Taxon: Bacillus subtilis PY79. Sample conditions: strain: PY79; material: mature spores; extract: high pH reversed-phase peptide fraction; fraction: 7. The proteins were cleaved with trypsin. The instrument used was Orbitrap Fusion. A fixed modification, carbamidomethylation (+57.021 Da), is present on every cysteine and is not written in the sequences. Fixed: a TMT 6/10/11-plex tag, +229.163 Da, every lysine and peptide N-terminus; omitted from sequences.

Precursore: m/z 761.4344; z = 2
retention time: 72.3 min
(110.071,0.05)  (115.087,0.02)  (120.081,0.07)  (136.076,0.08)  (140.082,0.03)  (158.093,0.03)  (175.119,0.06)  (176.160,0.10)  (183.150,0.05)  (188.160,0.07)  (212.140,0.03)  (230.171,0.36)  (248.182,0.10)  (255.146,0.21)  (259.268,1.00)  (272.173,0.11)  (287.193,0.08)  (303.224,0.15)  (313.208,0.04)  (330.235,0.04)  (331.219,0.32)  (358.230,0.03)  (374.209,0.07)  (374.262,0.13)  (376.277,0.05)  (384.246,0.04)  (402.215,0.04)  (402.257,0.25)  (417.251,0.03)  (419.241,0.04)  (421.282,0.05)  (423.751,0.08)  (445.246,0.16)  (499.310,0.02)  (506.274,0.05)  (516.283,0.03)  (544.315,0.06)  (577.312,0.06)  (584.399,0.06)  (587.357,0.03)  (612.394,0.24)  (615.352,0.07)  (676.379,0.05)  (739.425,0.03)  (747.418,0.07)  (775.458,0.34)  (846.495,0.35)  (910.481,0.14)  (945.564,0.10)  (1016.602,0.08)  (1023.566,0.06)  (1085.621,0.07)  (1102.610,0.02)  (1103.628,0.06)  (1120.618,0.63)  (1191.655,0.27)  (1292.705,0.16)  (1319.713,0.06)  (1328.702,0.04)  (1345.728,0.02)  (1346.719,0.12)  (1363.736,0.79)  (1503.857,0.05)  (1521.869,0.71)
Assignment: TAPLYAVASFPR [high]
Mods: only the fixed ones | Theoretical neutral mass: 1520.8554 Da | Explained intensity: 64% | Bond coverage: 11 of 11 | Protein's organism: Bacillus subtilis
Fragment ions: 120.08: immonium F, 136.08: immonium Y, 158.09: y_1-NH3, 175.12: y_1, 230.17: tag ion, 255.15: y_2-NH3, 272.17: y_2, 303.22: a_1, 331.22: b_1, 374.21: y_7^2+, 374.26: a_2, 384.25: b_2-H2O, 402.22: y_3-NH3, 402.26: b_2, 419.24: y_3, 445.25: internal APLY, 499.31: b_3, 506.27: y_4, 544.32: internal PLYAV, 577.31: y_5, 584.40: a_4, 612.39: b_4, 615.35: internal PLYAVA, 676.38: y_6, 747.42: y_7, 775.46: b_5, 846.50: b_6, 910.48: y_8, 945.56: b_7, 1016.60: b_8, 1023.57: y_9, 1085.62: b_9-H2O, 1102.61: y_10-H2O, 1103.63: b_9, 1120.62: y_10, 1191.66: y_11, 1521.87: precursor